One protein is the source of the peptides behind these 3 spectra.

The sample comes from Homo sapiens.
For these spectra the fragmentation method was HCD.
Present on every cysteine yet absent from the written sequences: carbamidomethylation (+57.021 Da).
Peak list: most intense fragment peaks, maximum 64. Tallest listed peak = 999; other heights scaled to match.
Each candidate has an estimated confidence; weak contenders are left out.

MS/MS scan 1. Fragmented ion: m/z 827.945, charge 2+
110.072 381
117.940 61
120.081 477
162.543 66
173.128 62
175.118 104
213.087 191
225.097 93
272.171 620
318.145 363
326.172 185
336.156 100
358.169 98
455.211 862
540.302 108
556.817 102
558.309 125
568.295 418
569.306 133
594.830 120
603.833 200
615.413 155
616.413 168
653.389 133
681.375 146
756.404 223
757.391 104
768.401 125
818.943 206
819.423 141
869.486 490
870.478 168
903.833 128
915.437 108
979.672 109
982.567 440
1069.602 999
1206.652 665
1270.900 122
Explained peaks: 175.118 = y1 +R, 272.171 = y2 +P, 756.404 = y6, 869.486 = y7 +I, 982.567 = y8 +L, 1069.602 = y9 +S, 1206.652 = y10 +H, 603.833 = y10++, 336.156 = b3 +TSF, 594.830 = y10-H2O++, 318.145 = b3-H2O, 568.295 = b5-H2O, 768.401 = b7-H2O, 818.943 = precursor-H2O++, 225.097 = int HS, 110.072 = immonium H, 120.081 = immonium F
Shortlist:
1. TSFLHSLIIQNEPR (confidence 0.99)

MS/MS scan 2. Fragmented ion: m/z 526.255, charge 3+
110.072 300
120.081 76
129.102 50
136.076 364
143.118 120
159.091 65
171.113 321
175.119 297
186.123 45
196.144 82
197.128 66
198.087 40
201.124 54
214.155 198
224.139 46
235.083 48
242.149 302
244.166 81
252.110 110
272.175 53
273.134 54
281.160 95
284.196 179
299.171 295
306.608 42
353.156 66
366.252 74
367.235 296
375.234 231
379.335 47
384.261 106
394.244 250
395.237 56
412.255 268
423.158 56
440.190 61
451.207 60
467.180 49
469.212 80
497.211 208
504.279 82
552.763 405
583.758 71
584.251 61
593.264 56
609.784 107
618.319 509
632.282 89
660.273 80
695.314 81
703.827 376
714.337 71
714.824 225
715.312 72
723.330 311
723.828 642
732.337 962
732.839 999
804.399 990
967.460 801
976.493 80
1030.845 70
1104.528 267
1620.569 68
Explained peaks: 175.119 = y1 +R, 375.234 = y3 +TV, 504.279 = y4 +E, 618.319 = y5 +N, 804.399 = y6 +W, 967.460 = y7 +Y, 1104.528 = y8 +H, 552.763 = y8++, 609.784 = y9++ +N, 703.827 = y11++ +ST, 732.337 = y12++ +G, 171.113 = b2 +LG, 695.314 = y11-NH3++, 723.330 = y12-H2O++, 723.828 = y12-NH3++, 593.264 = b6-NH3, 143.118 = a2, 201.124 = int TV, 252.110 = int NH, 353.156 = int TNH, 440.190 = int STNH, 110.072 = immonium H, 136.076 = immonium Y, 159.091 = immonium W, 732.839 = y12++ isotope
Shortlist:
1. LGSTNHYWNETVR (confidence 0.99)

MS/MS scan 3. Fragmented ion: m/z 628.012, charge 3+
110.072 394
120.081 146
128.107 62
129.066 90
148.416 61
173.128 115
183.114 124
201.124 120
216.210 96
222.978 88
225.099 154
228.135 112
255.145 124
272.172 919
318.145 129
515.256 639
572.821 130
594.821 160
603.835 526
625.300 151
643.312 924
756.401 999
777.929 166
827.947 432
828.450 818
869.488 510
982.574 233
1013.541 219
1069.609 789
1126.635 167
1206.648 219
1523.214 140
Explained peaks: 272.172 = y2 +PR, 515.256 = y4 +NE, 643.312 = y5 +Q, 756.401 = y6 +I, 869.488 = y7 +I, 982.574 = y8 +L, 1069.609 = y9 +S, 1206.648 = y10 +H, 603.835 = y10++, 827.947 = y14++, 129.066 = b2 +GA, 228.135 = b3 +V, 1013.541 = b10, 1126.635 = b11 +I, 255.145 = y2-NH3, 625.300 = y5-H2O, 594.821 = y10-H2O++, 173.128 = int VT-CO, 183.114 = int VT-H2O, 201.124 = int VT, 225.099 = int HS, 110.072 = immonium H, 120.081 = immonium F, 828.450 = y14++ isotope
Shortlist:
1. GAVTSFLHSLIIQNEPR (confidence 0.99)

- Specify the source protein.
  F-box only protein 4 (FBXO4, Q9UKT5).

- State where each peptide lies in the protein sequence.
  LGSTNHYWNETVR (82-94), GAVTSFLHSLIIQNEPR (162-178), TSFLHSLIIQNEPR (165-178).

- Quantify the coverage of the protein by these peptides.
  They account for 30 of the protein's 387 residues (8%).